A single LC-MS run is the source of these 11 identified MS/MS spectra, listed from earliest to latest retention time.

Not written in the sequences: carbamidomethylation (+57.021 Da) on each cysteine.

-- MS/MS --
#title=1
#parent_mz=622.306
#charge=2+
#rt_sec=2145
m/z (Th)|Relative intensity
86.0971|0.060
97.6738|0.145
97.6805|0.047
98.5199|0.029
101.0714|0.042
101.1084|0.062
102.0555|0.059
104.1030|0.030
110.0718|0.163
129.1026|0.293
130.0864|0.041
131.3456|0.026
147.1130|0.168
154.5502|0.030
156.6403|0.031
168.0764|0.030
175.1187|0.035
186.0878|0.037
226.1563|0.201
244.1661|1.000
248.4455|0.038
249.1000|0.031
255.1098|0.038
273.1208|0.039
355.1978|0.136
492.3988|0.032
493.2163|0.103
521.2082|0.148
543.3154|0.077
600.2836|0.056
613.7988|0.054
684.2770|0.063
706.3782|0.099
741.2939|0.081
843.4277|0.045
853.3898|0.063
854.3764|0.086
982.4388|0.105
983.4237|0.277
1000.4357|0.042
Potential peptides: {"QGSQHYGLEPK": "99%"}
Formula: C54H82N16O18
Theoretical neutral mass: 1242.5993 Da
Intensity explained: 83%
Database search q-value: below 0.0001
Precursor neutral mass: 1242.597 Da
Annotated peaks: 86.0971 = L/I immonium, 101.0714 = a(1)+, 101.1084 = K immonium, 102.0555 = E immonium, 110.0718 = H immonium, 129.1026 = y(1)-H2O+, 130.0864 = y(1)-NH3+, 147.1130 = y(1)+, 168.0764 = b(2)-H2O+, 186.0878 = b(2)+, 226.1563 = y(2)-H2O+, 244.1661 = y(2)+, 255.1098 = b(3)-H2O+, 273.1208 = b(3)+, 355.1978 = y(3)-H2O+, 521.2082 = b(5)-NH3+, 543.3154 = y(5)+, 613.7988 = parent-NH3++, 684.2770 = b(6)-NH3+, 706.3782 = y(6)+, 741.2939 = b(7)-NH3+, 853.3898 = b(8)-H2O+, 854.3764 = b(8)-NH3+, 982.4388 = b(9)-H2O+, 983.4237 = b(9)-NH3+

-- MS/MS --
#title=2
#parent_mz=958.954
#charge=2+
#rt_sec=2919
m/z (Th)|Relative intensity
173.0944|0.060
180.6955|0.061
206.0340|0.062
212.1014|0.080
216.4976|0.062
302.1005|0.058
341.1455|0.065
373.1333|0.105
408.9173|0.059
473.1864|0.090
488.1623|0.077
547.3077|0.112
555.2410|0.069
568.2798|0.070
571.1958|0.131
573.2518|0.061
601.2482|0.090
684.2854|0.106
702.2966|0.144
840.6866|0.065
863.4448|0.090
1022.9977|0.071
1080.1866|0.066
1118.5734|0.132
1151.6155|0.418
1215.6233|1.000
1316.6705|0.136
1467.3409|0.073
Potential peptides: {"LDDEGATPPSASGATPM[Oxidation]KR": "90%"}
Formula: C78H129N23O31S
Theoretical neutral mass: 1915.8946 Da
Intensity explained: 69%
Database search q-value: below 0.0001
Precursor neutral mass: 1915.893 Da
Annotated peaks: 173.0944 = AT internal, 302.1005 = DEG internal, 473.1864 = b(4)+, 547.3077 = y(4)+, 573.2518 = a(6)+, 601.2482 = b(6)+, 684.2854 = b(7)-H2O+, 702.2966 = b(7)+, 863.4448 = y(8)+, 1118.5734 = y(11)+, 1151.6155 = y(12)-CH4SO+, 1215.6233 = y(12)+, 1316.6705 = y(13)+

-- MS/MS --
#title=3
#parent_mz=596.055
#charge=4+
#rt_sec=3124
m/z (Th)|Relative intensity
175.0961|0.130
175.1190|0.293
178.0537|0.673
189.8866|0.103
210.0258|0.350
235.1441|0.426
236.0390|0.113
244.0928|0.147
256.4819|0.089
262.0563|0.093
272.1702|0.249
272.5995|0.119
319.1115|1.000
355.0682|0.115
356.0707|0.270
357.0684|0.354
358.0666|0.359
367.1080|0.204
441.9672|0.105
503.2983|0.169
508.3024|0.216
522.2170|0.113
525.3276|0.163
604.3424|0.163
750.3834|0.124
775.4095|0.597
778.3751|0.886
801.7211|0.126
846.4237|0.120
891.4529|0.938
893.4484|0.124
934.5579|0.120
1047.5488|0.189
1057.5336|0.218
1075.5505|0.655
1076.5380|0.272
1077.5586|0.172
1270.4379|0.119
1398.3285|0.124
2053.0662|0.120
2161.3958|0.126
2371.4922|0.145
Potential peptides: {"VYTREELPSHTADQSAAPRPR": "90%"}
Formula: C101H161N33O34
Theoretical neutral mass: 2380.1884 Da
Intensity explained: 39%
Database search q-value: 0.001
Precursor neutral mass: 2380.191 Da
Annotated peaks: 175.1190 = y(1)+, 235.1441 = a(2)+, 272.1702 = y(2)+, 508.3024 = y(4)-NH3+, 525.3276 = y(4)+, 750.3834 = a(6)+, 778.3751 = b(6)+, 891.4529 = b(7)+, 1047.5488 = a(9)+, 1057.5336 = b(9)-H2O+, 1075.5505 = b(9)+

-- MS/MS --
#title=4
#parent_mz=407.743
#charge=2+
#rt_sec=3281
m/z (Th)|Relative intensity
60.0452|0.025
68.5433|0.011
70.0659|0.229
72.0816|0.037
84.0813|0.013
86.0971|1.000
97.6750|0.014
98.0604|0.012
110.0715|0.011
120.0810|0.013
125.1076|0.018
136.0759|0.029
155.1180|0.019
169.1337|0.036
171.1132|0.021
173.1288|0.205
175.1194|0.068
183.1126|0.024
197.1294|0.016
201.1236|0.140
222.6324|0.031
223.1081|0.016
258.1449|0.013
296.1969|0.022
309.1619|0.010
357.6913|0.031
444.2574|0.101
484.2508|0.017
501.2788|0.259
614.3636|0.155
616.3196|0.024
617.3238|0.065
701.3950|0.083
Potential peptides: {"LSLGPTAR": "99%"}
Formula: C35H63N11O11
Theoretical neutral mass: 813.4709 Da
Intensity explained: 86%
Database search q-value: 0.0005
Precursor neutral mass: 813.471 Da
Annotated peaks: 60.0452 = S immonium, 70.0659 = P immonium, 86.0971 = L/I immonium, 171.1132 = LG internal, 173.1288 = a(2)+, 175.1194 = y(1)+, 183.1126 = b(2)-H2O+, 201.1236 = b(2)+, 222.6324 = y(4)++, 258.1449 = SLG internal, 296.1969 = b(3)-H2O+, 444.2574 = y(4)+, 484.2508 = y(5)-NH3+, 501.2788 = y(5)+, 614.3636 = y(6)+, 701.3950 = y(7)+

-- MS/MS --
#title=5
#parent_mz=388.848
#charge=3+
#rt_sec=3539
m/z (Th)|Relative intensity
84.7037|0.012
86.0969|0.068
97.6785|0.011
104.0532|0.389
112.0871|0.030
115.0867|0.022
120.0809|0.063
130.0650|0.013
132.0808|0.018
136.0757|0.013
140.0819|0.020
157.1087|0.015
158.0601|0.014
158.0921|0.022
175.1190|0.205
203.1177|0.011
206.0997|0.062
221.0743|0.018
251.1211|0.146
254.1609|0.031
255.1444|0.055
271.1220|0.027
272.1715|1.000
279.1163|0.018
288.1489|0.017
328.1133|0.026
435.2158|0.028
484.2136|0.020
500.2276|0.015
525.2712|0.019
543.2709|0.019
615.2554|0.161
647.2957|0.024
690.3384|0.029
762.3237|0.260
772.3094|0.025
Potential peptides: {"MFMRPDDPR": "90%"}
Formula: C49H77N15O14S2
Theoretical neutral mass: 1163.5216 Da
Intensity explained: 71%
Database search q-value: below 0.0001
Precursor neutral mass: 1163.522 Da
Annotated peaks: 104.0532 = M immonium, 112.0871 = R-NH3 immonium, 120.0809 = F immonium, 157.1087 = y(1)-H2O+, 158.0921 = y(1)-NH3+, 175.1190 = y(1)+, 251.1211 = a(2)+, 254.1609 = y(2)-H2O+, 255.1444 = y(2)-NH3+, 272.1715 = y(2)+, 279.1163 = b(2)+, 288.1489 = MR internal, 328.1133 = PDD internal, 435.2158 = FMR internal, 484.2136 = y(4)-H2O+, 500.2276 = MRPD internal

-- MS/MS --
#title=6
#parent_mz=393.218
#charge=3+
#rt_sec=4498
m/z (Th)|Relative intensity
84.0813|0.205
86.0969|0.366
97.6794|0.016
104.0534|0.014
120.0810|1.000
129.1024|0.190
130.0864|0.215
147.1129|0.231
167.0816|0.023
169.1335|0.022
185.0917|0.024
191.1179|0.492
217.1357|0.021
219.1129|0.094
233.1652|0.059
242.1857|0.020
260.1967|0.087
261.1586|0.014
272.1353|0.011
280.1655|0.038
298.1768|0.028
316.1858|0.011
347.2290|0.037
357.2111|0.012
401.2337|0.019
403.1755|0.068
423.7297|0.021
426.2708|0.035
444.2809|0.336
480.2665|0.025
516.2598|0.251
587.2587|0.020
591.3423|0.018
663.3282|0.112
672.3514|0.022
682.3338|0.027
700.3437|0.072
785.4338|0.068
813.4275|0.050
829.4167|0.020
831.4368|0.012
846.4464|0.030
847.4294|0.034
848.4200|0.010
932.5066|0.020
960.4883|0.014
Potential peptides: {"AFIMRDPSLK": "99%"}
Formula: C53H88N14O14S
Theoretical neutral mass: 1176.6325 Da
Intensity explained: 88%
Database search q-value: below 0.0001
Precursor neutral mass: 1176.632 Da
Annotated peaks: 84.0813 = K-NH3 immonium, 86.0969 = L/I immonium, 104.0534 = M immonium, 120.0810 = F immonium, 129.1024 = y(1)-H2O+, 130.0864 = y(1)-NH3+, 147.1129 = y(1)+, 167.0816 = PS-H2O internal, 185.0917 = PS internal, 191.1179 = a(2)+, 219.1129 = b(2)+, 233.1652 = FI-CO internal, 242.1857 = y(2)-H2O+, 260.1967 = y(2)+, 261.1586 = FI internal, 272.1353 = RD internal, 280.1655 = PSL-H2O internal, 298.1768 = PSL internal, 347.2290 = y(3)+, 401.2337 = IMR internal, 403.1755 = MRD internal, 423.7297 = y(7)++, 426.2708 = y(4)-H2O+, 444.2809 = y(4)+, 480.2665 = y(8)++, 516.2598 = IMRD internal, 829.4167 = y(7)-NH3+, 846.4464 = y(7)+

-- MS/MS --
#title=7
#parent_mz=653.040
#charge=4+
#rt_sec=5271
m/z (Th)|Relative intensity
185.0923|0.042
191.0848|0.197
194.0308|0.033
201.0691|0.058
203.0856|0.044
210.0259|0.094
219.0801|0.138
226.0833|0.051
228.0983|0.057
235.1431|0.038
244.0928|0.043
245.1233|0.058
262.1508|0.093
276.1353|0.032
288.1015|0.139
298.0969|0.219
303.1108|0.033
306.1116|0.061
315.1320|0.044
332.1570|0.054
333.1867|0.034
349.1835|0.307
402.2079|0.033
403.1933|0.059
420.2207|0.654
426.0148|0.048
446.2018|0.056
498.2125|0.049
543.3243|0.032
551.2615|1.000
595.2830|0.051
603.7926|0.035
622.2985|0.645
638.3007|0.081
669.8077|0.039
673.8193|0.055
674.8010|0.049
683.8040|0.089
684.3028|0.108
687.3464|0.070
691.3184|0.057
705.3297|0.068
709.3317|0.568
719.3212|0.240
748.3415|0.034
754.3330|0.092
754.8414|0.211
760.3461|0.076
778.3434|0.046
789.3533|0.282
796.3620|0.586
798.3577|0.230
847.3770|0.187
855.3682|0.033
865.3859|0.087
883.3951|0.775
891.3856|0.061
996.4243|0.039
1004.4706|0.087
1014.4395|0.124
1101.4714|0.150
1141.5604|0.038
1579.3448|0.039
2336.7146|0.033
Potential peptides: {"HCTVQQHLTTCAASMSSSAMASSR": "99%"}
Formula: C101H169N35O38S4
Theoretical neutral mass: 2608.1251 Da
Intensity explained: 87%
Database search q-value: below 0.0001
Precursor neutral mass: 2608.131 Da
Annotated peaks: 191.0848 = SM-CO internal, 201.0691 = SM-H2O internal, 203.0856 = AM internal, 219.0801 = SM internal, 245.1233 = y(2)-NH3+, 262.1508 = y(2)+, 276.1353 = y(5)++, 288.1015 = SMS-H2O internal, 298.0969 = b(2)+, 303.1108 = CAA internal, 306.1116 = SMS internal, 332.1570 = y(3)-NH3+, 349.1835 = y(3)+, 402.2079 = y(4)-H2O+, 403.1933 = y(4)-NH3+, 420.2207 = y(4)+, 446.2018 = b(7)++, 498.2125 = b(4)+, 551.2615 = y(5)+, 595.2830 = b(10)-NH3++, 603.7926 = b(10)++, 622.2985 = y(6)+, 674.8010 = b(11)-H2O++, 683.8040 = b(11)++, 684.3028 = b(11)++ M+1, 691.3184 = y(7)-H2O+, 709.3317 = y(7)+, 719.3212 = b(12)++, 754.3330 = b(6)+, 754.8414 = b(13)++, 778.3434 = y(8)-H2O+, 789.3533 = b(14)-H2O++, 796.3620 = y(8)+, 798.3577 = b(14)++, 855.3682 = b(15)-NH3++, 865.3859 = y(9)-H2O+, 883.3951 = y(9)+, 891.3856 = b(7)+, 996.4243 = y(10)-H2O+, 1004.4706 = b(8)+, 1014.4395 = y(10)+, 1101.4714 = y(11)+

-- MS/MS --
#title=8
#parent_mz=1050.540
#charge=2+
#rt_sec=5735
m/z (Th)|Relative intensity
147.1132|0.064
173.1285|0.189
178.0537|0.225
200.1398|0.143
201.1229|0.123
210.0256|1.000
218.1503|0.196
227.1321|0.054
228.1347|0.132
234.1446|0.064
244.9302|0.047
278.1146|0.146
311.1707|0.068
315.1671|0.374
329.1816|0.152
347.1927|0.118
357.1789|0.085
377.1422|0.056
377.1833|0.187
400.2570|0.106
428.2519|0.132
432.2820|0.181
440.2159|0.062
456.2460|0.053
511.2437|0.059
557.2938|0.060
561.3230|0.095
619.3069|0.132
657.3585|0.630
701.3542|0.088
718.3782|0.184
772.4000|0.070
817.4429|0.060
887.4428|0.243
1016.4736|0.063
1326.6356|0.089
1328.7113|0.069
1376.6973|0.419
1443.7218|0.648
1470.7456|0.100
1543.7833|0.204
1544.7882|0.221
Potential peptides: {"TVNIEPGSNRFLDPNVEAK": "99%"}
Formula: C91H146N26O31
Theoretical neutral mass: 2099.0647 Da
Intensity explained: 53%
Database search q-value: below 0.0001
Precursor neutral mass: 2099.065 Da
Annotated peaks: 147.1132 = y(1)+, 173.1285 = a(2)+, 200.1398 = y(2)-H2O+, 201.1229 = b(2)+, 218.1503 = y(2)+, 228.1347 = NI internal, 311.1707 = PNV internal, 315.1671 = b(3)+, 329.1816 = y(3)-H2O+, 347.1927 = y(3)+, 357.1789 = NIE internal, 400.2570 = a(4)+, 428.2519 = b(4)+, 440.2159 = LDPN internal, 456.2460 = VNIE internal, 557.2938 = b(5)+, 657.3585 = y(6)+, 772.4000 = y(14)++, 1328.7113 = b(12)+, 1443.7218 = b(13)+, 1543.7833 = y(14)+, 1544.7882 = y(14)+ M+1

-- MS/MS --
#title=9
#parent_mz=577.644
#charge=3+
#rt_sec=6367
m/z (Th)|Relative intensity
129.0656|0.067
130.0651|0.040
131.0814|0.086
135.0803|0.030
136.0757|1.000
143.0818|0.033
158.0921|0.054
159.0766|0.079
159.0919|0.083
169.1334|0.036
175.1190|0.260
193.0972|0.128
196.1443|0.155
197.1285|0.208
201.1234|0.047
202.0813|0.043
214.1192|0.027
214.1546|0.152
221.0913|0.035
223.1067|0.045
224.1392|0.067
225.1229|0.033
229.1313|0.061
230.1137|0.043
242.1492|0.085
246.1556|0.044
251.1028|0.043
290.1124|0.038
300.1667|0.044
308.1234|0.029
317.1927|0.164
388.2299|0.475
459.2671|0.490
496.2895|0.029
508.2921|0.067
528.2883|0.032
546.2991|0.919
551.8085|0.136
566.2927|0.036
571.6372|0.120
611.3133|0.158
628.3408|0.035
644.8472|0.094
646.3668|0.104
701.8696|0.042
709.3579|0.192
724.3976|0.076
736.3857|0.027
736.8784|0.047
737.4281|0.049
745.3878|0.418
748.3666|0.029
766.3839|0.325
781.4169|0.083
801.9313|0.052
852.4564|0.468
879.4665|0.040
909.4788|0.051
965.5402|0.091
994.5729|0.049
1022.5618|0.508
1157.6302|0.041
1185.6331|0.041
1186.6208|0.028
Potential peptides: {"GALPRLEDLGYSAAAAR": "99%"}
Formula: C75H123N23O24
Theoretical neutral mass: 1729.9111 Da
Intensity explained: 84%
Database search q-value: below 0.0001
Precursor neutral mass: 1729.910 Da
Annotated peaks: 129.0656 = b(2)+, 131.0814 = SA-CO internal, 136.0757 = Y immonium, 143.0818 = AA internal, 158.0921 = y(1)-NH3+, 159.0766 = SA internal, 175.1190 = y(1)+, 193.0972 = GY-CO internal, 214.1192 = AAA internal, 214.1546 = a(3)+, 221.0913 = GY internal, 223.1067 = YS-CO internal, 224.1392 = b(3)-H2O+, 229.1313 = y(2)-NH3+, 230.1137 = SAA internal, 242.1492 = b(3)+, 246.1556 = y(2)+, 251.1028 = YS internal, 290.1124 = GYS-H2O internal, 300.1667 = y(3)-NH3+, 308.1234 = GYS internal, 317.1927 = y(3)+, 388.2299 = y(4)+, 459.2671 = y(5)+, 496.2895 = PRLE internal, 528.2883 = y(6)-H2O+, 546.2991 = y(6)+, 571.6372 = parent-H2O+++, 611.3133 = PRLED internal, 709.3579 = y(7)+, 724.3976 = PRLEDL internal, 736.3857 = y(14)-H2O++, 736.8784 = y(14)-NH3++, 737.4281 = b(7)+, 745.3878 = y(14)++, 748.3666 = y(8)-H2O+, 766.3839 = y(8)+, 801.9313 = y(15)++, 852.4564 = b(8)+, 879.4665 = y(9)+, 965.5402 = b(9)+, 994.5729 = a(10)+, 1022.5618 = b(10)+, 1157.6302 = a(11)+, 1185.6331 = b(11)+

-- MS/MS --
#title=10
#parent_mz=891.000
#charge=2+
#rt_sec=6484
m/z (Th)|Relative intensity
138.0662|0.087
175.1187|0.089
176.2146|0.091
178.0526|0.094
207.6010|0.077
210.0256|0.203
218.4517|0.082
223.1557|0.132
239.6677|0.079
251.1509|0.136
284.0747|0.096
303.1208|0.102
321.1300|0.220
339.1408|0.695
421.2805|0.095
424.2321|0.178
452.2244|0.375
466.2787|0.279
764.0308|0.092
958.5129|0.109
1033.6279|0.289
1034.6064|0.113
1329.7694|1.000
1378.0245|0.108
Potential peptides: {"NSHLPAQPLPFLPPPR": "90%"}
Formula: C84H129N23O20
Theoretical neutral mass: 1779.9784 Da
Intensity explained: 73%
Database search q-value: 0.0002
Precursor neutral mass: 1779.985 Da
Annotated peaks: 175.1187 = y(1)+, 223.1557 = HL-CO internal, 251.1509 = HL internal, 321.1300 = b(3)-H2O+, 339.1408 = b(3)+, 424.2321 = a(4)+, 452.2244 = b(4)+, 466.2787 = y(4)+, 958.5129 = b(9)+, 1033.6279 = y(9)+, 1329.7694 = y(12)+

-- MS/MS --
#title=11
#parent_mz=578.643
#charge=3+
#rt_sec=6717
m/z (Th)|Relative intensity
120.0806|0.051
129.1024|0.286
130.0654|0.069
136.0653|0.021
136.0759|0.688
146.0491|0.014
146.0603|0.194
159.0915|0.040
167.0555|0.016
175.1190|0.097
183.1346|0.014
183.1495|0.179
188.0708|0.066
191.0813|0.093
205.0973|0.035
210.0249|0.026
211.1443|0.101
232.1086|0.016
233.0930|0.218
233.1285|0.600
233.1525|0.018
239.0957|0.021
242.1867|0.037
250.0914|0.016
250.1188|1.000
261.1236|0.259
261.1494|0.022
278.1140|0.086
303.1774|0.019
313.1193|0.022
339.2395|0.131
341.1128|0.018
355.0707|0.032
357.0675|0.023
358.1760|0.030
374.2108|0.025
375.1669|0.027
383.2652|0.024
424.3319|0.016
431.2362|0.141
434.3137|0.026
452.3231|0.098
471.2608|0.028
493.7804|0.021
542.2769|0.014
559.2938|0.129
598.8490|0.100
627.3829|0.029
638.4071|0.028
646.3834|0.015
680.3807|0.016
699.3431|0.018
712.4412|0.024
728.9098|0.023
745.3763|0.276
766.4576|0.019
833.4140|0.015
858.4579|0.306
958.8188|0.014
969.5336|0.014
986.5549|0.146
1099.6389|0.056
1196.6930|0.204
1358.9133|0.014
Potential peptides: {"NYPYPLKLWQGAQR": "99%"}
Formula: C82H120N22O20
Theoretical neutral mass: 1732.9049 Da
Intensity explained: 77%
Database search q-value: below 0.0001
Precursor neutral mass: 1732.907 Da
Annotated peaks: 136.0759 = Y immonium, 159.0915 = W immonium, 175.1190 = y(1)+, 183.1495 = PL-CO internal, 211.1443 = PL internal, 233.1285 = YP-CO internal, 242.1867 = LK internal, 250.1188 = a(2)+, 261.1236 = YP internal, 278.1140 = b(2)+, 303.1774 = y(2)+, 339.2395 = PLK internal, 358.1760 = PYP internal, 374.2108 = y(3)+, 375.1669 = b(3)+, 431.2362 = y(4)+, 452.3231 = PLKL internal, 471.2608 = PYPL internal, 493.7804 = y(8)++, 559.2938 = y(5)+, 598.8490 = y(10)++, 638.4071 = PLKLW internal, 680.3807 = y(11)++, 712.4412 = PYPLKL internal, 728.9098 = y(12)++, 745.3763 = y(6)+, 766.4576 = PLKLWQ internal, 858.4579 = y(7)+, 969.5336 = y(8)-NH3+, 986.5549 = y(8)+, 1099.6389 = y(9)+, 1196.6930 = y(10)+

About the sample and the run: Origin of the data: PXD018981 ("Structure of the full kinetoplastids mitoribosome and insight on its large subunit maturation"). Species listed for the study: Leishmania tarentolae and Trypanosoma cruzi cruzi. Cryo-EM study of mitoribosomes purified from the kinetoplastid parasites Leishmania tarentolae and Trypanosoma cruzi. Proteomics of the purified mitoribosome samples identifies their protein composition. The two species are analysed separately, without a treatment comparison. Proteins were proteolysed with trypsin. Instrument: Q Exactive, HCD.